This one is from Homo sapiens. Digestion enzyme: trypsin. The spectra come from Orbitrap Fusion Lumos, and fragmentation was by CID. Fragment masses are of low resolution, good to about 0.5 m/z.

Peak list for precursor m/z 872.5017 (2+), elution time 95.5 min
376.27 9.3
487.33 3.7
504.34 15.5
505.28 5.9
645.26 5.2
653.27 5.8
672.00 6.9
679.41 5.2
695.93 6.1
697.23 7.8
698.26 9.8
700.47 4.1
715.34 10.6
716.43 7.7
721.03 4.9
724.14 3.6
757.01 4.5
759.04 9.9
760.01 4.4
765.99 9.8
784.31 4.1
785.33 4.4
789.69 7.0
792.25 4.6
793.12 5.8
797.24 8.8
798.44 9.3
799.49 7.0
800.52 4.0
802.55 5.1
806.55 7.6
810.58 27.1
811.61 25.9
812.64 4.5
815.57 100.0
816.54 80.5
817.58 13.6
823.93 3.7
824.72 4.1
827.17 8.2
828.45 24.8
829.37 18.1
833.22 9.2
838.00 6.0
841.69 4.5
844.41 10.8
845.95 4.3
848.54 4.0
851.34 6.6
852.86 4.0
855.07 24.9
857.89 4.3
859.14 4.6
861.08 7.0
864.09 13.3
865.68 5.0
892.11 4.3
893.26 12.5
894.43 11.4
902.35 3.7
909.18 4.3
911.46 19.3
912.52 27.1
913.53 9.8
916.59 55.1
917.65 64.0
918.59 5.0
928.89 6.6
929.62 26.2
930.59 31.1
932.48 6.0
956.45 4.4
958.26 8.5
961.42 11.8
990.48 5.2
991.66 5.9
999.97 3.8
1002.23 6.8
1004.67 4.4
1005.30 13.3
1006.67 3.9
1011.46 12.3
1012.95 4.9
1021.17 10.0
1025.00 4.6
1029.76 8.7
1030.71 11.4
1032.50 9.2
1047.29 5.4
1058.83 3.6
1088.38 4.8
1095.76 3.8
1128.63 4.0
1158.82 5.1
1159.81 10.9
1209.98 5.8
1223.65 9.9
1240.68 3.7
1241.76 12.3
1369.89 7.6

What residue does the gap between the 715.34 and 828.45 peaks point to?
The interval measures 113.11 and matches leucine or isoleucine (L/I), residue mass 113.08.

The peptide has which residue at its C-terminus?
K, that is, lysine.

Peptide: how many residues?
It has 13 residues.

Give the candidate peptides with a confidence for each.
1) TILEEEITPTIQK[TMT6plex]	0.99

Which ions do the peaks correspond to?
815.57 is y5, 916.59 is y6, 929.62 is b8, 828.45 is b7, 911.46 is b8-H2O, 504.34 is y2, 715.34 is b6, 376.27 is y1, 798.44 is y5-NH3, 1029.76 is y7, 505.28 is y2 M+1, 700.47 is y4-H2O, 487.33 is y2-NH3, 1240.68 is b11